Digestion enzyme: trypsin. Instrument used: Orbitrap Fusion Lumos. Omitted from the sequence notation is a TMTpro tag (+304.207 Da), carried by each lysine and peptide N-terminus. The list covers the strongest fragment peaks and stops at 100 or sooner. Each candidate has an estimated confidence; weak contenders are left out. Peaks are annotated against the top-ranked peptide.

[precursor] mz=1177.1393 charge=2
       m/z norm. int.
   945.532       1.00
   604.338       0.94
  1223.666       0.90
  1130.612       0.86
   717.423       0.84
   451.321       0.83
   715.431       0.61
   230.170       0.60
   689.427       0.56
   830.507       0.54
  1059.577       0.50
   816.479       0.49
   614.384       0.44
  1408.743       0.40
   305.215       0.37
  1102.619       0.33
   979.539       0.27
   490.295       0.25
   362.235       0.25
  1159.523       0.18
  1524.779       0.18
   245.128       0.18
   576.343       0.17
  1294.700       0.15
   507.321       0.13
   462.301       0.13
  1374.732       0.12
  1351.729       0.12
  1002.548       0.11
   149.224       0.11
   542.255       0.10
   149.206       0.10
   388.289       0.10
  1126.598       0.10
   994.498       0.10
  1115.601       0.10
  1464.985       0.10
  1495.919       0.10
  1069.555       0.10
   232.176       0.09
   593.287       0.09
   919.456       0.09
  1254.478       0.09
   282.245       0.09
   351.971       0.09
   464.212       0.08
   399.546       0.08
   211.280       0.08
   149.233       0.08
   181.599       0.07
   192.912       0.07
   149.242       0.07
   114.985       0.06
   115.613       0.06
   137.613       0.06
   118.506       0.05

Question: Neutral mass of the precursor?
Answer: 2352.264 Da, obtained as 2 × (m/z − 1.00728).

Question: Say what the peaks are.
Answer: {"451.321": "y1 +K", "614.384": "y2 +Y", "715.431": "y3 +T", "816.479": "y4 +T", "979.539": "y5 +Y", "1223.666": "y7 +PF", "1294.700": "y8 +A", "1351.729": "y9 +G", "1408.743": "y10 +G", "362.235": "b1 +G", "490.295": "b2 +Q", "604.338": "b3 +N", "717.423": "b4 +I", "830.507": "b5 +L", "945.532": "b6 +D", "1002.548": "b7 +G", "1059.577": "b8 +G", "1130.612": "b9 +A", "1374.732": "b11 +PF", "462.301": "a2", "576.343": "a3", "689.427": "a4", "1102.619": "a9", "245.128": "internal PF", "305.215": "whole tag"}

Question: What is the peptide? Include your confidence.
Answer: GQNILDGGAPFYTTYK [99%]